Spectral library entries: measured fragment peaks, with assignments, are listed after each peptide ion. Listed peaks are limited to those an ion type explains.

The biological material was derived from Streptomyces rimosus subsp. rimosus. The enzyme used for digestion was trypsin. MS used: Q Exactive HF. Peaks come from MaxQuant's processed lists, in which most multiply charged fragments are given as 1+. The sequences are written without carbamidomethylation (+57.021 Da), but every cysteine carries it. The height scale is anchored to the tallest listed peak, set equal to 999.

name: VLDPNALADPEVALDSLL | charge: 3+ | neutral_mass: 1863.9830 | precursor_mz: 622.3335
Mass         RA           ion
132.1022     638          y1
185.1648     450          a2
213.1593     255          b2
227.1749     187          y2-H2O
283.1398     508          int(PNA)
284.1241     147          int(ADP)
300.1569     330          int(LAD)
326.1709     309          int(LDP)
328.1877     287          b3
342.1293     156          int(DPE)
397.2079     194          int(LADP)
539.2883     178          b5
582.2900     539          int(PNALAD)
610.3215     999          b6
625.3200     217          int(PEVALD)
723.4050     459          b7
794.4357     264          b8
909.4670     552          b9
1135.5635    461          b11
//
Assignment confidence: very strong